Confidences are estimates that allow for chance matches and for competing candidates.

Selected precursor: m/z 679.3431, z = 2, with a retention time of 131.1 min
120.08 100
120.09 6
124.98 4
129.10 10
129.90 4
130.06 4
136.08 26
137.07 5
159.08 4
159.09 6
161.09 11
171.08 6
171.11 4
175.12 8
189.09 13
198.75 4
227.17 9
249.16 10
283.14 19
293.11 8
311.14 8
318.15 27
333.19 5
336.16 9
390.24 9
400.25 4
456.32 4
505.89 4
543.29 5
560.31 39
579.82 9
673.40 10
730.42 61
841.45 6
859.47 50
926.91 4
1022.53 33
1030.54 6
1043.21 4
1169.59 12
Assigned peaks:
m/z 120.08: Imm-F
m/z 730.42: y7
m/z 859.47: y8
m/z 560.31: y5
m/z 1022.53: y9
m/z 318.15: b3-H2O
m/z 136.08: Imm-Y
m/z 283.14: int FY-CO
m/z 189.09: b2
m/z 1169.59: y10
m/z 161.09: a2
m/z 673.40: y6
m/z 336.16: b3
m/z 175.12: y1
m/z 293.11: int YE
m/z 311.14: int FY
m/z 171.08: b2-H2O
m/z 841.45: y8-H2O
m/z 543.29: y5-NH3
m/z 171.11: int GI
Candidate sequences:
- TSFYEGIGLNTR | 99%
Modifications: none | Mass error: +3.1 ppm | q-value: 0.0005

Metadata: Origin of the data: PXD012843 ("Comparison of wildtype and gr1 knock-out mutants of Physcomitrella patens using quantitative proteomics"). Organism(s): Physcomitrium patens. Sample details: material: protonema; treatment: high light; time: 1 h; mixed genotypes: wild type background (plastid roGFP2 sensor line) and gr1 knockout. Digest: trypsin. Run on Q Exactive, fragmented with HCD.